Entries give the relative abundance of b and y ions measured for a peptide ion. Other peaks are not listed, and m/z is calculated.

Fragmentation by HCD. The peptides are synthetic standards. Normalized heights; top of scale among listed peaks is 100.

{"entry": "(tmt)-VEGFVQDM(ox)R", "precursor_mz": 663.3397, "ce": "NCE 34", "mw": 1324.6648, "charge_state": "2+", "mz_values": [175.119, 322.154, 329.239, 458.281, 515.303, 662.371, 761.440, 889.498, 1004.525], "intensity_values": [27, 100, 38, 27, 8, 22, 14, 8, 51], "annotation": ["y1", "y2", "b1", "b2", "b3", "b4", "b5", "b6", "b7"]}

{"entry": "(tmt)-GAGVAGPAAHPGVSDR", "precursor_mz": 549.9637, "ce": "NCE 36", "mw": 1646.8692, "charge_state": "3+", "mz_values": [175.119, 287.192, 315.664, 358.229, 377.178, 384.193, 415.250, 476.246, 503.757, 509.785, 514.319, 532.268, 533.268, 585.356, 630.321, 642.377, 737.386, 767.379, 810.467, 838.417, 881.504, 909.454, 1006.506, 1018.563, 1063.528, 1134.565], "intensity_values": [18, 1, 6, 1, 3, 6, 6, 2, 4, 6, 18, 3, 11, 15, 100, 53, 3, 12, 23, 8, 36, 5, 3, 2, 3, 2], "annotation": ["y1", "b1", "y6++", "b2", "y3", "y7++", "b3", "y4", "y10++", "b10++", "b4", "y11++", "y5", "b5", "y6", "b6", "b15++", "y7", "b8", "y8", "b9", "y9", "y10", "b10", "y11", "y12"]}

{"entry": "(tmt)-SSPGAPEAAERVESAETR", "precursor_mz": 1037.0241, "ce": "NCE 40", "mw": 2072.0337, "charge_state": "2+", "mz_values": [175.119, 276.167, 317.202, 404.234, 476.246, 558.308, 563.278, 609.807, 629.346, 674.329, 692.321, 722.855, 758.374, 791.389, 835.411, 855.441, 878.927, 899.444, 926.478, 947.490, 949.968, 997.515, 1126.558, 1218.607, 1510.770, 1797.882, 1898.929], "intensity_values": [56, 100, 59, 71, 7, 33, 41, 10, 59, 4, 12, 11, 5, 23, 18, 26, 7, 12, 14, 10, 13, 10, 9, 7, 6, 5, 5], "annotation": ["y1", "y2", "b1", "b2", "y4", "b4", "y5", "y11++", "b5", "y12++", "y6", "y13++", "y14++", "y7", "y16++", "b7", "y17++", "b16++", "b8", "y8", "b17++", "b9", "b10", "y11", "b13", "b16", "b17"]}

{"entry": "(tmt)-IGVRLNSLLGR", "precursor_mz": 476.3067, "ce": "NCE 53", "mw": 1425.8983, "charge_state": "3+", "mz_values": [173.116, 175.119, 232.140, 328.226, 343.254, 345.224, 384.768, 400.276, 441.790, 458.309, 464.788, 485.306, 499.344, 542.833, 545.341, 659.383, 772.468, 882.572, 928.569], "intensity_values": [2, 75, 26, 10, 43, 30, 2, 100, 11, 12, 2, 8, 32, 2, 16, 14, 9, 2, 2], "annotation": ["y3++", "y1", "y2", "b4++", "b1", "y3", "b5++", "b2", "b6++", "y4", "y8++", "b7++", "b3", "y10++", "y5", "y6", "y7", "b6", "y8"]}

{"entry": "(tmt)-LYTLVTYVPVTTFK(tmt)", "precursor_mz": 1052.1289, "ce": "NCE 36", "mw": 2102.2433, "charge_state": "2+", "mz_values": [343.254, 376.276, 506.318, 523.344, 607.365, 624.392, 720.449, 725.440, 819.518, 824.508, 920.565, 921.561, 1020.629, 1083.629, 1182.697, 1183.692, 1284.740, 1383.808, 1496.893], "intensity_values": [52, 38, 37, 25, 56, 20, 60, 26, 46, 3, 33, 100, 14, 12, 18, 15, 12, 4, 1], "annotation": ["b1", "y1", "b2", "y2", "b3", "y3", "b4", "y4", "b5", "y5", "b6", "y6", "y7", "b7", "b8", "y8", "y9", "y10", "y11"]}

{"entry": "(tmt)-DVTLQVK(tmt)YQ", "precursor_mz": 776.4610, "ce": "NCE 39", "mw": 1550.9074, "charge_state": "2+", "mz_values": [147.076, 310.140, 345.197, 444.266, 545.313, 621.895, 658.397, 667.398, 703.426, 766.466, 786.456, 885.524, 894.525, 1007.609, 1108.656, 1207.725], "intensity_values": [7, 2, 100, 30, 38, 19, 23, 18, 5, 12, 40, 13, 6, 3, 5, 3], "annotation": ["y1", "y2", "b1", "b2", "b3", "b7++", "b4", "y3", "b8++", "y4", "b5", "b6", "y5", "y6", "y7", "y8"]}

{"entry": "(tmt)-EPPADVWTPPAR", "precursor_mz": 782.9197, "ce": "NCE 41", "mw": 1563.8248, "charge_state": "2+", "mz_values": [175.119, 343.209, 359.213, 440.262, 456.266, 541.309, 555.291, 603.817, 624.355, 727.389, 739.382, 826.457, 838.451, 941.484, 1012.521, 1024.530, 1109.574, 1206.627], "intensity_values": [32, 6, 100, 68, 13, 17, 1, 13, 2, 22, 49, 77, 18, 12, 12, 2, 23, 67], "annotation": ["y1", "y3", "b1", "y4", "b2", "y5", "y10++", "y11++", "b4", "y6", "b5", "y7", "b6", "y8", "y9", "b7", "y10", "y11"]}

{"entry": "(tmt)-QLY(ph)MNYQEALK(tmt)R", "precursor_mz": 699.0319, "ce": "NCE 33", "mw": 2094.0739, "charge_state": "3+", "mz_values": [175.119, 266.692, 323.234, 358.229, 358.753, 423.274, 471.313, 487.303, 532.377, 568.835, 625.856, 645.461, 714.343, 716.498, 812.891, 845.383, 845.541, 869.433, 959.426, 960.988, 973.599, 1122.489, 1379.590], "intensity_values": [60, 9, 12, 63, 100, 18, 26, 22, 4, 31, 10, 3, 21, 7, 11, 8, 5, 26, 19, 26, 3, 6, 1], "annotation": ["y1", "y2++", "y3++", "b1", "y4++", "y5++", "b2", "y6++", "y2", "y7++", "y8++", "y3", "b3", "y4", "y10++", "b4", "y5", "y11++", "b5", "b11++", "y6", "b6", "b8"]}

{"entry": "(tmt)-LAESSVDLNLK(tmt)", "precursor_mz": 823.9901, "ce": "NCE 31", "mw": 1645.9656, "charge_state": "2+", "mz_values": [343.254, 376.276, 414.291, 489.360, 543.334, 603.403, 630.366, 716.487, 717.398, 816.466, 831.514, 930.582, 931.493, 1017.614, 1044.578, 1104.646, 1158.620, 1233.689, 1271.704, 1304.726], "intensity_values": [67, 60, 37, 29, 56, 30, 16, 100, 14, 31, 35, 16, 98, 18, 21, 41, 32, 29, 27, 57], "annotation": ["b1", "y1", "b2", "y2", "b3", "y3", "b4", "y4", "b5", "b6", "y5", "y6", "b7", "y7", "b8", "y8", "b9", "y9", "b10", "y10"]}

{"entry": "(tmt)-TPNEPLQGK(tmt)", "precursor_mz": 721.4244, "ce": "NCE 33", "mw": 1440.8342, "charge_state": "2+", "mz_values": [331.218, 376.276, 386.250, 433.297, 507.793, 542.314, 556.319, 561.356, 671.356, 674.440, 768.409, 771.493, 881.493, 900.535, 1009.552, 1014.578, 1111.631], "intensity_values": [100, 19, 6, 30, 1, 7, 29, 15, 32, 4, 2, 60, 6, 5, 6, 2, 59], "annotation": ["b1", "y1", "y5++", "y2", "y7++", "b3", "y8++", "y3", "b4", "y4", "b5", "y5", "b6", "y6", "b7", "y7", "y8"]}